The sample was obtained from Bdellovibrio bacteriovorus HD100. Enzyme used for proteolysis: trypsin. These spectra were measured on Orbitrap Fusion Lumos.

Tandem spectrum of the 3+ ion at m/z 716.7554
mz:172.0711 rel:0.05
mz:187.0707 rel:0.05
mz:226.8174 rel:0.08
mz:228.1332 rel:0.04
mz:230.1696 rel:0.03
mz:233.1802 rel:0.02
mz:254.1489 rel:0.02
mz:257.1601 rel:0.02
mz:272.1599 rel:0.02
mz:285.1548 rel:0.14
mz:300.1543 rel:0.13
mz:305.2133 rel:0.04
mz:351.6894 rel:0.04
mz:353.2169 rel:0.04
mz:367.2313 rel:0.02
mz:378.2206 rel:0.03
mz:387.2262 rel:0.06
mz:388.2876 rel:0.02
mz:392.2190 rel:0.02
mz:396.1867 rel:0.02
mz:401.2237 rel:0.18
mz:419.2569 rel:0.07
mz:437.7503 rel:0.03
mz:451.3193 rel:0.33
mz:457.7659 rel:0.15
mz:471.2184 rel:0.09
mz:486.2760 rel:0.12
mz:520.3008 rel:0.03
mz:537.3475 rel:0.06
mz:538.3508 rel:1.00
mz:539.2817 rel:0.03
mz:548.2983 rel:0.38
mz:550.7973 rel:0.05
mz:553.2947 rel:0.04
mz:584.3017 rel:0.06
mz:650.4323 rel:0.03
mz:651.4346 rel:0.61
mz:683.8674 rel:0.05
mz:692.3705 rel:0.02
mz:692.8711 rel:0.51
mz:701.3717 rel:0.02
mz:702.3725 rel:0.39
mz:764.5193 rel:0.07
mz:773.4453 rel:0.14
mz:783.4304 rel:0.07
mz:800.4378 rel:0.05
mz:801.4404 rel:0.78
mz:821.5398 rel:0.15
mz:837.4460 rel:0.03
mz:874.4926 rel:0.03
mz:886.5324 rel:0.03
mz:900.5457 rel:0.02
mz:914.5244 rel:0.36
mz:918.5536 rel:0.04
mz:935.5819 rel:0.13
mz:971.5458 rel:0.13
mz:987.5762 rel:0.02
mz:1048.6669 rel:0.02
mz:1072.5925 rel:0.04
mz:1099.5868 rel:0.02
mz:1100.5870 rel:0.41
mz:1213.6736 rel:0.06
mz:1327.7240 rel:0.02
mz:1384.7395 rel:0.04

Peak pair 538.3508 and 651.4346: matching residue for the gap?
It works out to 113.0838, which fits leucine or isoleucine (L/I) (residue mass 113.0841).

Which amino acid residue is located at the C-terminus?
Lysine [K].

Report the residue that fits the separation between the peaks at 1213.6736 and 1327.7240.
The step is 114.0504; asparagine (N) has residue mass 114.0429 and matches it.

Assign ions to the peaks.
y1+ +K[TMTpro] 451.3193; y2+ +S 538.3508; y3+ +I 651.4346; y4+ +L 764.5193; y5+ +G 821.5398; y6+ +N 935.5819; y7+ +I 1048.6669; b1+ +[TMTpro]-N 419.2569; b2+ +E 548.2983; b4+ +PG 702.3725; b5+ +V 801.4404; b6+ +L 914.5244; b7+ +G 971.5458; b8+ +E 1100.5870; b9+ +I 1213.6736; b10+ +N 1327.7240; b11+ +G 1384.7395; y6-NH3+ 918.5536; b5-H2O+ 783.4304; a2+ 520.3008; a5+ 773.4453; a6+ 886.5324; a8+ 1072.5925; int(NG) 172.0711; int(GE) 187.0707; int(IN) 228.1332; int(PGV) 254.1489; int(ING) 285.1548; int(LGE) 300.1543; int(PGVL) 367.2313; int(PGVLGE) 553.2947; intact tag 305.2133

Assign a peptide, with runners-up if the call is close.
[TMTpro]-NEPGVLGEINGLISK[TMTpro], 99%

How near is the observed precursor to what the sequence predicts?
Calculated m/z: 716.7555; error: -0.2 ppm.

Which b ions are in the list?
b1, b2, b4, b5, b6, b7, b8, b9, b10 and b11.